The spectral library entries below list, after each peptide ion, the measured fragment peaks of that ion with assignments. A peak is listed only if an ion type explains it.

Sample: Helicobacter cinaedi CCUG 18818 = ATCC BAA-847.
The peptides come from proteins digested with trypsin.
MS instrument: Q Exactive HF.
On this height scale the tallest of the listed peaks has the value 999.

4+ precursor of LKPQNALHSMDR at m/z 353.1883
110.072	871	immonium H
175.119	564	y1
314.137	264	y5-H2O++
323.142	553	y5++
421.190	258	y3
463.215	212	y8-H2O++
508.219	997	y4
584.784	469	y10++
645.282	999	y5
943.447	218	y8
Assignment confidence: 99%

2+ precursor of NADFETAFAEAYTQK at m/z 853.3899
120.081	293	immonium F
129.102	48	y1-H2O
147.112	76	y1
158.092	453	a2
169.061	288	b2-NH3
186.087	999	b2
219.113	52	internal-AF
230.113	116	internal-TQ
235.108	245	internal-AY
257.162	92	y2-H2O
258.144	129	y2-NH3
263.102	131	internal-DF
272.125	63	internal-AEA
275.171	127	y2
277.118	110	internal-FE
283.103	97	b3-H2O
284.088	137	b3-NH3
301.114	507	b3
334.141	45	internal-ADF
348.153	57	internal-FAE
360.155	70	internal-FET-H2O
376.219	490	y3
378.165	52	internal-FET
392.148	81	internal-DFE
419.192	95	internal-AFAE
420.190	61	a4
448.182	128	b4
521.274	64	y4-H2O
539.283	356	y4
577.226	82	b5
610.320	387	y5
721.351	70	y6-H2O
731.300	49	b7-H2O
739.362	268	y6
810.400	391	y7
957.467	526	y8
1028.506	333	y9
1129.553	485	y10
1240.583	84	y11-H2O
1258.593	226	y11
1405.667	156	y12
1520.683	104	y13
Assignment confidence: 99%

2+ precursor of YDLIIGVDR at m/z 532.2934
129.102	505	internal-GV-CO
136.076	566	immonium Y
157.097	62	internal-GV
175.119	300	y1
199.180	349	internal-LI-CO
201.124	96	internal-DL-CO
227.175	94	internal-LI
229.118	96	internal-DL
251.102	212	a2
272.126	59	internal-GVD
273.119	82	y2-NH3
279.098	562	b2
342.201	93	internal-DLI
392.183	268	b3
429.210	73	y4-NH3
446.236	494	y4
559.320	999	y5
654.392	150	y6-H2O
672.404	445	y6
767.482	77	y7-H2O
785.489	344	y7
882.503	100	y8-H2O
900.517	215	y8
Assignment confidence: 99%